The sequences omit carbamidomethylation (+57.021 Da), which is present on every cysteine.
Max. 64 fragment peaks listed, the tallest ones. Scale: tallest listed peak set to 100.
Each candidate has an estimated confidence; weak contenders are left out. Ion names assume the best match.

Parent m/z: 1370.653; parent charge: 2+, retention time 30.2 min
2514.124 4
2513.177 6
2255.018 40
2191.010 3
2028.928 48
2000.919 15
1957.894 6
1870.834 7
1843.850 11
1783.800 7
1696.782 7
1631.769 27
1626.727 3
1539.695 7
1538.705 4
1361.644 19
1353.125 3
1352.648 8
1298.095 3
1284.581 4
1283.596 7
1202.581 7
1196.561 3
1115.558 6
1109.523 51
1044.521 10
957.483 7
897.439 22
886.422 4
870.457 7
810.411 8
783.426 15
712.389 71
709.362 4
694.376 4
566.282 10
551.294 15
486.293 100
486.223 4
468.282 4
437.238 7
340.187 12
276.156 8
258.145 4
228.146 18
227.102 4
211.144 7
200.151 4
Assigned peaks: 200.151 [a_2], 211.144 [internal PL], 227.102 [internal PE], 228.146 [b_2], 258.145 [y_2-H2O], 276.156 [y_2], 340.187 [internal EPL], 437.238 [internal PEPL], 468.282 [y_4-H2O], 486.223 [internal PESAT], 486.293 [y_4], 551.294 [b_5], 566.282 [internal PEPLE], 694.376 [y_6-H2O], 709.362 [b_7], 712.389 [y_6], 783.426 [y_7], 810.411 [b_8], 870.457 [y_8], 897.439 [b_9], 957.483 [y_9], 1044.521 [y_10], 1109.523 [b_11], 1115.558 [y_11], 1196.561 [b_12], 1202.581 [y_12], 1283.596 [b_13], 1352.648 [y_14-H2O], 1361.644 [precursor-H2O++], 1538.705 [b_16], 1539.695 [b_16 isotope], 1631.769 [y_17], 1696.782 [b_18], 1783.800 [b_19], 1843.850 [y_19], 1870.834 [b_20], 1957.894 [b_21], 2000.919 [a_22], 2028.928 [b_22], 2255.018 [b_24], 2513.177 [y_26]
Match: RAPPESATSPDSSSPASASSSAPEPLEK
Certainty: 99%
Modified residues: none
Elemental formula: C113H182N32O47
Calculated mass: 2739.2835 Da
Intensity explained: 96%
Cleavages seen: 17 of 27
Protein match: Uncharacterized protein (MXAN_4293, Q1D4F5)
Position in protein: 126-153
Order not fixed by the main ion series: R1-A2, P3-E5, S6-A7, P10-D11, S14-A16, P23-E24, P25-L26, E27-K28

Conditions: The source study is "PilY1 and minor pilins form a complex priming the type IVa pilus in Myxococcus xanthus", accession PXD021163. The sample is from Myxococcus xanthus DK 1622. Sample conditions: strain: DK1622 derivative. Digestion of the proteins employed trypsin. Instrument used: Q Exactive.